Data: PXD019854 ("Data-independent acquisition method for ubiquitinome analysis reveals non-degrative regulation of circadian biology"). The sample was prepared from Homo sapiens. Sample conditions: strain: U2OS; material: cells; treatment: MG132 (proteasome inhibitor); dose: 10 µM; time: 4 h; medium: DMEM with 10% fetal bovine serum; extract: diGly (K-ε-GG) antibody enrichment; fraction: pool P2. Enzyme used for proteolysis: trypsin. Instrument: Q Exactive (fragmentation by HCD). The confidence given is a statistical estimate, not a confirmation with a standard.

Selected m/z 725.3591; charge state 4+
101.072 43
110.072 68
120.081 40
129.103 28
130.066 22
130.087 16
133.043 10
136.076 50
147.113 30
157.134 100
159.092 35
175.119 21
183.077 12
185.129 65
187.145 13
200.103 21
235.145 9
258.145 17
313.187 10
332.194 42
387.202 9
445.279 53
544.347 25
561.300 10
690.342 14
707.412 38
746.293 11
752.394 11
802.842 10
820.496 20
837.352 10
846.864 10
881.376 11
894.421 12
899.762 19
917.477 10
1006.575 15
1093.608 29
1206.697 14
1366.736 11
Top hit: IAQESNDHVC[+57.0215]LQHC[+57.0215]LSWLYVLGQK
Est. probability: 0.99
Other candidates: -
Modifications: carbamidomethylation on C10 and carbamidomethylation on C14
Chemical formula: C127H196N36O38S2
Monoisotopic mass: 2897.3953 Da
Explained intensity: 77%
Organism: Homo sapiens
Peak labels:
imm(Q): 101.072
imm(H): 110.072
y1-H2O: 129.103
y1-NH3: 130.087
imm(C(cam)): 133.043
imm(Y): 136.076
y1: 147.113
a2: 157.134
imm(W): 159.092
b2: 185.129
internal AQ: 200.103
y2-NH3: 258.145
b3: 313.187
y3: 332.194
internal LSW: 387.202
y4: 445.279
y5: 544.347
y6: 707.412
y12++: 752.394
y7: 820.496
b14++: 846.864
y8: 1006.575
y9: 1093.608
y10: 1206.697
y11: 1366.736